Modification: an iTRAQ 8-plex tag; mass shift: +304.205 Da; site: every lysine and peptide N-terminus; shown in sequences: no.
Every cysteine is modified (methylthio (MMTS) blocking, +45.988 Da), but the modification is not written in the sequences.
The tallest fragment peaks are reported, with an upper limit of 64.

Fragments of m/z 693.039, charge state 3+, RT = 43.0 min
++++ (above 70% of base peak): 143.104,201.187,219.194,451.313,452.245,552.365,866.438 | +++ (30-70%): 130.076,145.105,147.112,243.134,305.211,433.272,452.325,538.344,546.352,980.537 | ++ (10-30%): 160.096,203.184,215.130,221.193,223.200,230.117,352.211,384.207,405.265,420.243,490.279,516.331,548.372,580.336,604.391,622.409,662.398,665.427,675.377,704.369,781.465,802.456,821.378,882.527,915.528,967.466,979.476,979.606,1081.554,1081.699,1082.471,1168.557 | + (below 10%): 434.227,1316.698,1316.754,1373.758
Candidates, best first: {"M[Oxidation]WEVLESTTQTK": "98%"}
Modified residues: oxidation on M1
Explained intensity: 26%
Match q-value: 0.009
Source protein: Spectrin beta chain, non-erythrocytic 1 (SPTBN1, Q01082)
Peaks accounted for:
ion	m/z
tag ion	305.211
y1	451.313
b1	452.245
y2	552.365
y4	781.465
b4	866.438
y5	882.527
y7-17	1081.554

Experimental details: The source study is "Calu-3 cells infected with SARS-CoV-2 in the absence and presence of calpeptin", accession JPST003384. Source species: Homo sapiens. Experimental condition: strain: Calu-3; material: cells. Peptides were produced with trypsin as the protease. Instrument | TripleTOF 5600.